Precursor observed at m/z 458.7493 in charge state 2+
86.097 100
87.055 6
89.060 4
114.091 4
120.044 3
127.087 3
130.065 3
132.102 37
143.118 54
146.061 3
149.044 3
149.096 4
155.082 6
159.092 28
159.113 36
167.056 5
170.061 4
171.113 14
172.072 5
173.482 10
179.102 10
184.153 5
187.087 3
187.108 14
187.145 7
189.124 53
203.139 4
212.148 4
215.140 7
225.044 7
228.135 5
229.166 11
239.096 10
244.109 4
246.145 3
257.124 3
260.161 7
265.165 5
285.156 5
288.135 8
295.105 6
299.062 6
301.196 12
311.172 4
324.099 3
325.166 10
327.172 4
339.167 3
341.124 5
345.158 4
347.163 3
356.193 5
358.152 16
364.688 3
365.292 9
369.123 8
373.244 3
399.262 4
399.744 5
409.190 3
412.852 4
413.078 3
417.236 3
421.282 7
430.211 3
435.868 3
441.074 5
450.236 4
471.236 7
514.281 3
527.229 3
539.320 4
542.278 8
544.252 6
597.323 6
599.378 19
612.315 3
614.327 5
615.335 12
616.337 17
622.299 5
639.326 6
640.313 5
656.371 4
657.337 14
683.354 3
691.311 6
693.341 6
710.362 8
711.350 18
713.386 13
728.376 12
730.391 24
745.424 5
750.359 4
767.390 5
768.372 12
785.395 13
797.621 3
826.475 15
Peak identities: 132.102 (y1), 189.124 (y2), 260.161 (y3), 373.244 (y4), 730.391 (y7), 187.108 (b2), 430.211 (b4), 544.252 (b5), 657.337 (b6), 728.376 (b7), 785.395 (b8), 114.091 (y1-H2O), 171.113 (y2-H2O), 527.229 (b5-NH3), 639.326 (b6-H2O), 640.313 (b6-NH3), 710.362 (b7-H2O), 711.350 (b7-NH3), 767.390 (b8-H2O), 768.372 (b8-NH3), 159.113 (a2), 450.236 (prec-NH3++), 172.072 (GN internal), 228.135 (NL internal), 244.109 (WG internal), 285.156 (GNL internal), 356.193 (GNLA internal), 358.152 (WGN internal), 471.236 (WGNL internal), 86.097 (L/I immonium), 87.055 (N immonium), 159.092 (W immonium)
Likeliest peptide: SVWGNLAGL (secure)
Molecular formula: C42H65N11O12; Monoisotopic mass: 915.4814 Da; Mass error: +2.9 ppm; Matched intensity: 52%; Backbone bonds with an ion: 6 of 8; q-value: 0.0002; Protein match: CUGBP Elav-like family member 1 (CELF1, Q92879); Location: 212-220; Protein's organism: Homo sapiens; Observed mass: 915.484 Da

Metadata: Source species: Homo sapiens. Experimental condition: run type: fraction series; strain: SK-N-MC expressing HLA-A*02:01; material: cells; health: Ewing sarcoma; treatment: untreated; extract: HLA class I peptides (bb7.2 immunoprecipitation); fraction: 4. Undigested sample; no protease applied. These spectra were measured on Orbitrap Fusion.